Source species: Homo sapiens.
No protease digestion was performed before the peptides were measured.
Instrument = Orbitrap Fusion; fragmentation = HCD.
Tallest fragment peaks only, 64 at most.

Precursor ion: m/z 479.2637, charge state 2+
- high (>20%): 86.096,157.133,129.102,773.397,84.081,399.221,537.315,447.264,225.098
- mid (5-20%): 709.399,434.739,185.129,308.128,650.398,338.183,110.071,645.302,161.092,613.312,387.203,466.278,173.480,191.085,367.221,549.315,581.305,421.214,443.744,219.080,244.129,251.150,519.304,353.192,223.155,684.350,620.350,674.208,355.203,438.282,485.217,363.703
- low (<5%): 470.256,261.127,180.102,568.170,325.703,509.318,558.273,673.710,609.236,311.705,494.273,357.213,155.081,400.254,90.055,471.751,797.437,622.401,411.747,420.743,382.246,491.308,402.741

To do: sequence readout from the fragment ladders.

The 2+ precursor ion, m/z 479.2637, has neutral mass 956.513 Da.

The y series is read from the C-terminus and starts from water plus a proton (19.018):
y1 90.055: +71.037 = A
y2 161.092: +71.037 = A
y3 308.128: +147.036 = M(+15.99)
y4 421.214: +113.086 = L/I
y5 558.273: +137.059 = H
y6 645.302: +87.029 = S
y7 773.397: +128.095 = K
Mass difference, last y ion to MH+: 184.12 = a gap that may be A + L/I (this step gives no order)

b ladder (N-terminus first), start = proton (1.007):
b2 185.129: +184.122 = a gap that may be A + L/I (this step gives no order)
b4 400.254: +215.125 = a gap that may be K + S (this step gives no order)
b5 537.315: +137.061 = H
b6 650.398: +113.083 = L/I
b7 797.437: +147.039 = M(+15.99)
Spacing between the final b ion and MH+ minus water: 142.07 = perhaps A + A

The steps fix [184.122]KSHLM(+15.99)AA, where a mass stands for residues that they leave open. Any L could be I.

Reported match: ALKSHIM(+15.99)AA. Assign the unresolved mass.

AL weighs 184.121, for the gap of 184.122.
Calculated mass 956.511 Da; observed 956.513 Da.

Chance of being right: 99%
Peak annotations:
84.081,immonium K-NH3
86.096,immonium L/I
90.055,y1
110.071,immonium H
157.133,a2
161.092,y2
185.129,b2
191.085,M(+15.99)A-CO internal
219.080,M(+15.99)A internal
223.155,HI-CO internal
225.098,SH internal
244.129,y3-CH4SO
251.150,HI internal
261.127,IM(+15.99) internal
308.128,y3
325.703,b6++
338.183,SHI internal
353.192,KSH internal
355.203,y7-CH4SO++
357.213,y4-CH4SO
382.246,b4-H2O
387.203,y7++
399.221,b7++
400.254,b4
411.747,y8-CH4SO++
421.214,y4
434.739,b8++
443.744,y8++
447.264,prec-CH4SO++
466.278,LKSH internal
470.256,prec-H2O++
485.217,SHIM(+15.99) internal
494.273,y5-CH4SO
509.318,a5
519.304,b5-H2O
537.315,b5
558.273,y5
581.305,y6-CH4SO
622.401,a6
645.302,y6
650.398,b6
709.399,y7-CH4SO
773.397,y7
797.437,b7